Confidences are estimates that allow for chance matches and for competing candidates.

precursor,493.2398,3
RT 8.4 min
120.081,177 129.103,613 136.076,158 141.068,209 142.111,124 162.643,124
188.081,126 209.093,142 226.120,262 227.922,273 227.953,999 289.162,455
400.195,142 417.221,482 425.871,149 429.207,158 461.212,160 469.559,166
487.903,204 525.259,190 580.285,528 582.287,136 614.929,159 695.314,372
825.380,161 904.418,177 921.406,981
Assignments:
136.076	immonium Y
289.162	y3
400.195	y4-NH3
417.221	y4
429.207	b4
461.212	y8++
469.559	y12+++
525.259	y9++
580.285	y5
582.287	y10++
695.314	y6
921.406	y8
Leading candidate: ADKNKPEDYQGGR (0.99)
Precursor error: +1.3 ppm | Intensity explained: 50% | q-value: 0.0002 | Stretches of unproven order: D2-K3, P6-E7, G11-R13

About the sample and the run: Species in the dataset: Mus musculus and Heterocephalus glaber. Digestion: trypsin. Spectra were acquired by HCD fragmentation; the instrument was Orbitrap Exploris 480.